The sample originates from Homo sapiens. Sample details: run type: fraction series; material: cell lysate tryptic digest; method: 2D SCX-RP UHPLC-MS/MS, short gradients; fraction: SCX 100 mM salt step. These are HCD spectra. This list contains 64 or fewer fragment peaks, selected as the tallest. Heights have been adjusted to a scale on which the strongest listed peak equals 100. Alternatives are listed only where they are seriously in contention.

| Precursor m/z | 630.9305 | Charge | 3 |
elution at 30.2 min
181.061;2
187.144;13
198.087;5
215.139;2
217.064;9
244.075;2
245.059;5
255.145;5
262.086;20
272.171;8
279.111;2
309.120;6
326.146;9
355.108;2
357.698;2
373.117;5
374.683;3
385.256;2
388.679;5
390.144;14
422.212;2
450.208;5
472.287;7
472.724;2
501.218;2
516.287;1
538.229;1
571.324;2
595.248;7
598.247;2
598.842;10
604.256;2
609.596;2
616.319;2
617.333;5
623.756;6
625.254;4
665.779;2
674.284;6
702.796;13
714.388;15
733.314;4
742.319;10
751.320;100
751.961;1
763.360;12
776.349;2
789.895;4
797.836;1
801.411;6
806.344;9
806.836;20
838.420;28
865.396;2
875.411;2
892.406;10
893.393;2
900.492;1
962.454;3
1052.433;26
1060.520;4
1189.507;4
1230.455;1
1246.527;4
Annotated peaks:
mz,ion
272.171,y2+ +PR
385.256,y3+ +L
472.287,y4+ +S
763.360,y6+ +MC[+57.0215]
892.406,y7+ +E
1052.433,y8+ +C[+57.0215]
595.248,y9++ +H
623.756,y10++ +G
674.284,y11++ +T
702.796,y12++ +G
751.320,y13++ +P
501.218,y13+++
262.086,b2+ +M[+15.9949]N
390.144,b3+ +Q
255.145,y2-NH3+
742.319,y13-H2O++
806.344,y14-H2O++
806.836,y14-NH3++
198.087,b2-CH4SO+
244.075,b2-H2O+
245.059,b2-NH3+
326.146,b3-CH4SO+
373.117,b3-NH3+
609.596,prec-CH4SO+++
625.254,prec-NH3+++
450.208,internal PGTGH
Putative peptide: M[+15.9949]NQPGTGHC[+57.0215]EMC[+57.0215]SLPR, 0.99
PTMs: oxidation on M1, carbamidomethylation on C9 and carbamidomethylation on C12
Formula: C73H119N25O26S4
Calculated monoisotopic mass: 1889.7641 Da
Precursor mass error: +2.9 ppm
Share of listed intensity explained: 66%
Bonds covered: 12 of 15
Order not shown by the fragments: M1-N2, M11-C12, P15-R16